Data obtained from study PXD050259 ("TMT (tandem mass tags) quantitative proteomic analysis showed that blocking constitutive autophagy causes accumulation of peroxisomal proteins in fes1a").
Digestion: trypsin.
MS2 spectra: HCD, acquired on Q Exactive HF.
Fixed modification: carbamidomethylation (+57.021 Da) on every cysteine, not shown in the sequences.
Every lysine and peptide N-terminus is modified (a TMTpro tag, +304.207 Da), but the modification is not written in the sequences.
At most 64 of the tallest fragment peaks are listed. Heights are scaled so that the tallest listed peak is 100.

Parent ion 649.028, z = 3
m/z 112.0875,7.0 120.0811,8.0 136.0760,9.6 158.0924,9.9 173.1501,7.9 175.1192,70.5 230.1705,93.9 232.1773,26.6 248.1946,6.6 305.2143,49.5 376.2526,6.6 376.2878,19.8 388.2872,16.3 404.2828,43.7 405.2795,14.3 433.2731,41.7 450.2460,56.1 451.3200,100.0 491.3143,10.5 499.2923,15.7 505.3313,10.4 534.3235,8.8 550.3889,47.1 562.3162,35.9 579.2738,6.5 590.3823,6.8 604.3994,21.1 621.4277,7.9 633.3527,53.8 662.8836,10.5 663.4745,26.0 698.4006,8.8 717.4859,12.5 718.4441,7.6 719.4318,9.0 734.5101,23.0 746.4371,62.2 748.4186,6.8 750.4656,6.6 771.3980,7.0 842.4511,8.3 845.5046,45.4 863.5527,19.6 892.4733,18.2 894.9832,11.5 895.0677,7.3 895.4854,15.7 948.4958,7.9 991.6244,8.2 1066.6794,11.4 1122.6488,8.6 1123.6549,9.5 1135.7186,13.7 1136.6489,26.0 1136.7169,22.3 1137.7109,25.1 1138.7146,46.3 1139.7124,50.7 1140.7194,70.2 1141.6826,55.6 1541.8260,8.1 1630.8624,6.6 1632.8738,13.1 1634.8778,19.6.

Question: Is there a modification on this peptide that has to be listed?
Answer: None.

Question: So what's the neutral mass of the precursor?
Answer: 1944.062 Da, which is the difference m/z − 1.00728 multiplied by 3.

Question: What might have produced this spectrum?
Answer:
1. VSVENDKDFQR	99%

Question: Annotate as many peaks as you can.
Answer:
112.0875 → imm R-NH3
120.0811 → imm F
158.0924 → y1-NH3
175.1192 → y1
305.2143 → cleaved tag
376.2878 → a1
404.2828 → b1
450.2460 → y3
491.3143 → b2
499.2923 → y5++
590.3823 → b3
719.4318 → b4
748.4186 → b8++
771.3980 → y10++
948.4958 → b6

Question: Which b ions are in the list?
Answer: b1, b2, b3, b4, b6 and b8.

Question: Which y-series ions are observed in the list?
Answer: y1, y3, y5 and y10.